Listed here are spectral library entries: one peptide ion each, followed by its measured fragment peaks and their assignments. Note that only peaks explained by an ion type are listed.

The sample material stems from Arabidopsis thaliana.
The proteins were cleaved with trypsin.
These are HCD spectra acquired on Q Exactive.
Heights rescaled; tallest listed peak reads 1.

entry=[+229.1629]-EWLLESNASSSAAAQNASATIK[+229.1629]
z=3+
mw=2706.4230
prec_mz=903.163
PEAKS
m_z = 230.175, I = 0.58, assignment = tag ion
m_z = 359.219, I = 0.28, assignment = b1
m_z = 376.282, I = 1.00, assignment = y1
m_z = 489.371, I = 0.25, assignment = y2
m_z = 590.418, I = 0.49, assignment = y3
m_z = 658.392, I = 0.57, assignment = b3
m_z = 661.454, I = 0.39, assignment = y4
m_z = 748.493, I = 0.57, assignment = y5
m_z = 771.476, I = 0.56, assignment = b4
m_z = 819.526, I = 0.42, assignment = y6
m_z = 900.516, I = 0.63, assignment = b5
m_z = 933.578, I = 0.41, assignment = y7
m_z = 1101.608, I = 0.20, assignment = b7
m_z = 1102.596, I = 0.23, assignment = b7 isotope
m_z = 1172.643, I = 0.29, assignment = b8
Estimated confidence: 99%

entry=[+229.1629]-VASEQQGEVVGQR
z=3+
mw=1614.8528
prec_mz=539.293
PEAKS
m_z = 112.088, I = 0.06, assignment = immonium R-17
m_z = 158.094, I = 0.12, assignment = y1-17
m_z = 175.120, I = 0.52, assignment = y1
m_z = 186.089, I = 0.16, assignment = int(QG)
m_z = 187.072, I = 0.12, assignment = int(GE)
m_z = 230.171, I = 0.31, assignment = tag ion
m_z = 286.149, I = 0.12, assignment = y2-17
m_z = 301.246, I = 0.12, assignment = a1
m_z = 329.240, I = 0.18, assignment = b1
m_z = 343.175, I = 0.12, assignment = y3-17
m_z = 360.200, I = 0.45, assignment = y3
m_z = 361.208, I = 0.08, assignment = y3 isotope
m_z = 400.277, I = 0.50, assignment = b2
m_z = 442.243, I = 0.13, assignment = y4-17
m_z = 459.266, I = 0.53, assignment = y4
m_z = 469.301, I = 0.22, assignment = b3-18
m_z = 487.310, I = 0.62, assignment = b3
m_z = 558.337, I = 0.46, assignment = y5
m_z = 588.358, I = 0.29, assignment = a4
m_z = 598.339, I = 0.10, assignment = b4-18
m_z = 616.355, I = 0.83, assignment = b4
m_z = 687.386, I = 0.19, assignment = y6
m_z = 688.400, I = 0.07, assignment = y6 isotope
m_z = 716.421, I = 0.09, assignment = a5
m_z = 744.405, I = 1.00, assignment = b5
m_z = 872.473, I = 0.22, assignment = b6
Estimated confidence: 90%

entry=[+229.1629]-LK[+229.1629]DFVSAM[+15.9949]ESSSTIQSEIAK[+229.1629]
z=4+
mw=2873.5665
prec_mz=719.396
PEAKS
m_z = 120.080, I = 0.84, assignment = immonium F
m_z = 230.169, I = 1.00, assignment = tag ion
m_z = 315.259, I = 0.15, assignment = a1
m_z = 343.253, I = 0.24, assignment = b1
m_z = 376.273, I = 0.93, assignment = y1
m_z = 408.271, I = 0.94, assignment = b3^2
m_z = 447.310, I = 0.85, assignment = y2
m_z = 481.806, I = 0.23, assignment = b4^2
m_z = 531.342, I = 0.23, assignment = b5^2
m_z = 560.396, I = 0.47, assignment = y3
m_z = 574.856, I = 0.26, assignment = b6^2
m_z = 610.373, I = 0.49, assignment = b7^2
m_z = 683.896, I = 0.22, assignment = b8^2
m_z = 689.445, I = 0.15, assignment = y4
m_z = 748.414, I = 0.25, assignment = b9^2
m_z = 776.468, I = 0.39, assignment = y5
m_z = 791.923, I = 0.15, assignment = b10^2
m_z = 835.447, I = 0.19, assignment = b11^2
m_z = 904.531, I = 0.15, assignment = y6
m_z = 920.479, I = 0.16, assignment = b13-18^2
Estimated confidence: 99%

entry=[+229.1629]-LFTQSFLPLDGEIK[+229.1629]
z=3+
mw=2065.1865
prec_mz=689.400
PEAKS
m_z = 120.080, I = 1.00, assignment = immonium F
m_z = 183.148, I = 0.48, assignment = int(LP-28)
m_z = 211.143, I = 0.18, assignment = int(LP)
m_z = 230.169, I = 0.28, assignment = tag ion
m_z = 302.095, I = 0.03, assignment = int(DGE)
m_z = 326.169, I = 0.33, assignment = int(PLD)
m_z = 343.252, I = 0.16, assignment = b1
m_z = 376.274, I = 0.56, assignment = y1
m_z = 383.194, I = 0.04, assignment = int(PLDG)
m_z = 439.254, I = 0.03, assignment = int(LPLD)
m_z = 489.358, I = 0.39, assignment = y2
m_z = 500.799, I = 0.08, assignment = y7^2
m_z = 512.234, I = 0.06, assignment = int(PLDGE)
m_z = 573.359, I = 0.06, assignment = b3-18
m_z = 591.370, I = 0.21, assignment = b3
m_z = 618.400, I = 0.07, assignment = y3
m_z = 675.421, I = 0.46, assignment = y4
m_z = 701.422, I = 0.05, assignment = b4-18
m_z = 719.426, I = 0.26, assignment = b4
m_z = 778.462, I = 0.07, assignment = a5
m_z = 788.446, I = 0.39, assignment = b5-18
m_z = 790.449, I = 0.47, assignment = y5
m_z = 806.456, I = 0.51, assignment = b5
m_z = 925.533, I = 0.15, assignment = a6
m_z = 926.533, I = 0.16, assignment = a6 isotope
m_z = 935.515, I = 0.11, assignment = b6-18
m_z = 953.526, I = 0.35, assignment = b6
m_z = 954.528, I = 0.38, assignment = b6 isotope
m_z = 982.571, I = 0.03, assignment = y7-18
m_z = 983.563, I = 0.03, assignment = y7-17
m_z = 1000.584, I = 0.29, assignment = y7
m_z = 1001.586, I = 0.31, assignment = y7 isotope
m_z = 1038.624, I = 0.05, assignment = a7
m_z = 1039.618, I = 0.06, assignment = a7 isotope
m_z = 1066.606, I = 0.09, assignment = b7
Estimated confidence: 99%

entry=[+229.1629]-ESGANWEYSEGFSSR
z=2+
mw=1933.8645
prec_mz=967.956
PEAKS
m_z = 158.094, I = 0.24, assignment = y1-17
m_z = 175.122, I = 0.54, assignment = y1
m_z = 230.173, I = 1.00, assignment = tag ion
m_z = 331.223, I = 0.33, assignment = a1
m_z = 349.184, I = 0.18, assignment = y3
m_z = 359.217, I = 0.42, assignment = b1
m_z = 546.318, I = 0.28, assignment = a4
m_z = 553.279, I = 0.76, assignment = y5
m_z = 574.316, I = 0.38, assignment = b4
m_z = 688.353, I = 0.78, assignment = b5
m_z = 846.450, I = 0.29, assignment = a6
m_z = 874.439, I = 0.43, assignment = b6
m_z = 932.435, I = 0.40, assignment = y8
m_z = 959.449, I = 0.34, assignment = precursor-17^2
m_z = 1003.479, I = 0.39, assignment = b7
m_z = 1061.453, I = 0.22, assignment = y9
m_z = 1062.462, I = 0.24, assignment = y9 isotope
Estimated confidence: 99%